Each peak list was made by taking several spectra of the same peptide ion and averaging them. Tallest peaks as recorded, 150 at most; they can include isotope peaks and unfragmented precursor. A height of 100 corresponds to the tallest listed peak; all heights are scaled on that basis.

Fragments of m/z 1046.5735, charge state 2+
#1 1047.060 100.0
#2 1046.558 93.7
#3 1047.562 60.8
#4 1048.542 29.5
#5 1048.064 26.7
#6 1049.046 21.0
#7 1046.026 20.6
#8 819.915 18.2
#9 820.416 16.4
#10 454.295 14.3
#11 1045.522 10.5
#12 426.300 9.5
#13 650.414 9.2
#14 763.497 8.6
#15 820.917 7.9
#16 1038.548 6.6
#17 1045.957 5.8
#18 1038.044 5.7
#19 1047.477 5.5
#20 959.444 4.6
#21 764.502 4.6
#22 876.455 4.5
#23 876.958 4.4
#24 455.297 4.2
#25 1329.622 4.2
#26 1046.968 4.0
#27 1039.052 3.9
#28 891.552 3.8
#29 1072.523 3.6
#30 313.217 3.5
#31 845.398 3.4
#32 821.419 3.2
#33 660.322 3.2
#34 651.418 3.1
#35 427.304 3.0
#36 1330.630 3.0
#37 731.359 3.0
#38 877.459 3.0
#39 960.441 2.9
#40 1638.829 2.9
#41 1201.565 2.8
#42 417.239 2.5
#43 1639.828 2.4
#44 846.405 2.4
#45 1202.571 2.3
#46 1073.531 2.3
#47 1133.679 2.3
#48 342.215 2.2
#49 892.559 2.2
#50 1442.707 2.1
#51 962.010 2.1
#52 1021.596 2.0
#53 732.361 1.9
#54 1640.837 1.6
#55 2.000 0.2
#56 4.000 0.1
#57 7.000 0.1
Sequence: LGGLLPVIQELNNANEEIR 99%
Elemental formula: C91H154N26O30 | Calculated mass: 2091.1324 Da | Explained intensity: 81% | Bonds covered: 11 of 18
Fragment annotation: 1047.060 precursor(2+)+i, 1046.558 precursor(2+), 1047.562 precursor(2+)+2i, 1048.064 precursor(2+)+3i, 819.915 y14(2+), 820.416 y14(2+)+i, 454.295 b5, 426.300 a5, 650.414 b7, 763.497 b8, 820.917 y14(2+)+2i, 1038.548 precursor-NH3(2+)+i, 1038.044 precursor-NH3(2+), 959.444 y8, 764.502 b8+i, 876.455 y15(2+), 876.958 y15(2+)+i, 455.297 b5+i, 1329.622 y11, 1039.052 precursor-NH3(2+)+2i, 891.552 b9, 1072.523 y9, 845.398 y7, 821.419 y14(2+)+3i, 660.322 y5, 651.418 b7+i, 427.304 a5+i, 1330.630 y11+i, 731.359 y6, 877.459 y15(2+)+2i, 960.441 y8+i, 1638.829 y14, 1201.565 y10, 417.239 y3, 1639.828 y14+i, 846.405 y7+i, 1202.571 y10+i, 1073.531 y9+i, 1133.679 b11, 892.559 b9+i, 1442.707 y12, 732.361 y6+i, 1640.837 y14+2i

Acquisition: Organism: Zea mays. Fragmentation mode: CID.